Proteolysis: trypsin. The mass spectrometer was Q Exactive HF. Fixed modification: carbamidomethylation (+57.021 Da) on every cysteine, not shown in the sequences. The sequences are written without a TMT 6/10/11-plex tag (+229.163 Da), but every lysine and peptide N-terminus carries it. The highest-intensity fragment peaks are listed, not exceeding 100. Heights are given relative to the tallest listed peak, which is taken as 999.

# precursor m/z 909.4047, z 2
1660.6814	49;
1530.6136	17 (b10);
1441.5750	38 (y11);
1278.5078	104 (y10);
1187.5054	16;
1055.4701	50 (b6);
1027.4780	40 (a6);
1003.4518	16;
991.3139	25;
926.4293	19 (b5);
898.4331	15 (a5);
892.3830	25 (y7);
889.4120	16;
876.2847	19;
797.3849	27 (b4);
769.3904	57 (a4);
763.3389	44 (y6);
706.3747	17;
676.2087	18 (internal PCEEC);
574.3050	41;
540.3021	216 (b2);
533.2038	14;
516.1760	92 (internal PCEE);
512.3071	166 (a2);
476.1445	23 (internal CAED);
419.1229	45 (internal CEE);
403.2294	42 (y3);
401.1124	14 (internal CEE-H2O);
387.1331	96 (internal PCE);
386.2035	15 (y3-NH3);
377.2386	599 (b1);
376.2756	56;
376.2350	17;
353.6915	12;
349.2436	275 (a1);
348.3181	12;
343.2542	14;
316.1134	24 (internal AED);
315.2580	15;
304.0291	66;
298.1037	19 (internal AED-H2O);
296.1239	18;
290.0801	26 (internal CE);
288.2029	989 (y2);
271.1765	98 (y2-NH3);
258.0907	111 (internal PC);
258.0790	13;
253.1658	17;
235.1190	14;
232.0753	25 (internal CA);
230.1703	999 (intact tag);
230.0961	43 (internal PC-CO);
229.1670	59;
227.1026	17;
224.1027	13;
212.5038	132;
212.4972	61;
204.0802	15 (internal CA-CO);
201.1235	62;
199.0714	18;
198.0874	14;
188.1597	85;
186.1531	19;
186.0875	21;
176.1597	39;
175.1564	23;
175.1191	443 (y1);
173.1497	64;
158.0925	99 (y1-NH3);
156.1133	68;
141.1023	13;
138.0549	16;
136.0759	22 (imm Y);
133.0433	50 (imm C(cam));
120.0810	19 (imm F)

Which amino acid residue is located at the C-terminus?
The residue is arginine (R).

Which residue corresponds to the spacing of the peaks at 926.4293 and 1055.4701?
It works out to 129.0408, which fits glutamate (E) (residue mass 129.0426).

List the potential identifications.
FYPCEECAEDIR
Est. probability: 99%
Other candidates: none close

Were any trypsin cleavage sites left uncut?
Missed cleavages: none.